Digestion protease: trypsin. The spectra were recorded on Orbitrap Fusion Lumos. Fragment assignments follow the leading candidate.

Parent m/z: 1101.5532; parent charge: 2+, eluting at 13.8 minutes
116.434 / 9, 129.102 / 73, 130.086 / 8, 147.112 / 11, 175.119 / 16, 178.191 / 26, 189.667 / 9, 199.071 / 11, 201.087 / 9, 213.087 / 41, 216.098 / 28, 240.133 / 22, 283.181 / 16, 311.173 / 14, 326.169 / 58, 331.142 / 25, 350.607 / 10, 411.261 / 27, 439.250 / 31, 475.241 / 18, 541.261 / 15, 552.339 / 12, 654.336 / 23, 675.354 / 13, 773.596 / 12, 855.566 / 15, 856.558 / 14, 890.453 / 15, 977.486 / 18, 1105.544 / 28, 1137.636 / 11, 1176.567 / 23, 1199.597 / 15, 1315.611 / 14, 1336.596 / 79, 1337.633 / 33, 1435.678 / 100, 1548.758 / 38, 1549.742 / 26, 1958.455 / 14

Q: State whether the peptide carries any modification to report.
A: Yes. What should be reported: carbamidomethylation on C9.

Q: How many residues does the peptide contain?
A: The peptide is 19 residues long.

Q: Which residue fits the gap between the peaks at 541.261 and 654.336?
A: The observed gap, 113.075, agrees with the residue mass of leucine or isoleucine (L/I), 113.084.

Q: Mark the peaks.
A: 175.119 (y(1)), 475.241 (y(3)), 675.354 (y(5)), 890.453 (y(7)), 977.486 (y(8)), 1105.544 (y(9)), 1176.567 (y(10)), 1336.596 (y(11)), 1435.678 (y(12)), 1548.758 (y(13)), 216.098 (b(2)), 541.261 (b(5)), 654.336 (b(6)), 199.071 (b(2)-NH3), 213.087 (internal-PD), 326.169 (internal-PDL), 331.142 (internal-VC[Carbamidomethyl]A), 552.339 (internal-PDLII)

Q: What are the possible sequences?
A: TNPDLIIVC[Carbamidomethyl]AQSSQSLWNR - 0.99